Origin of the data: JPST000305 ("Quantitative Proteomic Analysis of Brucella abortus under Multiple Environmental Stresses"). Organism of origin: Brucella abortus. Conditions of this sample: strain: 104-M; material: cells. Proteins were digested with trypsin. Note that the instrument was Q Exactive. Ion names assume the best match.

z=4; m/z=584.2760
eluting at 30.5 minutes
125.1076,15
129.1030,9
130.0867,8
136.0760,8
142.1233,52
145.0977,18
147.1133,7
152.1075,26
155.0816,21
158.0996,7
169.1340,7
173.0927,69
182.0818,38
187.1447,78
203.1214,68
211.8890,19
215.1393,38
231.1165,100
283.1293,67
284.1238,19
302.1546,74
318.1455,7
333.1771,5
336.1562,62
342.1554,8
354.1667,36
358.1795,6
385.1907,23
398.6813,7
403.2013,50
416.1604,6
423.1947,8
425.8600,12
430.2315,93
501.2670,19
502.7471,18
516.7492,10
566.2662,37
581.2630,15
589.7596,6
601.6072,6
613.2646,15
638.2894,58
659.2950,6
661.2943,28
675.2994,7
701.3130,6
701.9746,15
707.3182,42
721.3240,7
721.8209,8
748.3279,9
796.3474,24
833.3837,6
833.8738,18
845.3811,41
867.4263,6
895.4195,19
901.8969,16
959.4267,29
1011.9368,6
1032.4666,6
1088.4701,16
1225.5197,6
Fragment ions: y4 (430.2315), a2 (187.1447), y19+++ (707.3182), y8 (845.3811), b2 (215.1393), y9 (959.4267), y6 (661.2943), y14-NH3++ (796.3474), PGE internal (284.1238), y5 (501.2670), y10 (1088.4701), y16++ (901.8969), y11++ (613.2646), y1-H2O (129.1030), y7 (748.3279), y1-NH3 (130.0867), immonium Y (136.0760), HGF internal (342.1554), y8++ (423.1947), PGY internal (318.1455), y1 (147.1133), y15++ (833.3837), y18++ (1011.9368), PSC[Carbamidomethyl]A internal (416.1604), y16+++ (601.6072), y11 (1225.5197), PGYHGF internal (659.2950), y3 (333.1771)
Match: LTPGYHGFHVHENPSC[Carbamidomethyl]APGEK
Probability: 99%
Modifications: carbamidomethylation on C16 | Molecular formula: C103H148N30O31S | Theoretical neutral mass: 2333.0647 Da | Error: +4.3 ppm | Matched intensity: 36% | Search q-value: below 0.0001 | Species: Brucella abortus | Precursor neutral mass: 2333.075 Da | Stretches of unproven order: L1-T2, G4-Y5, G7-V10, G19-E20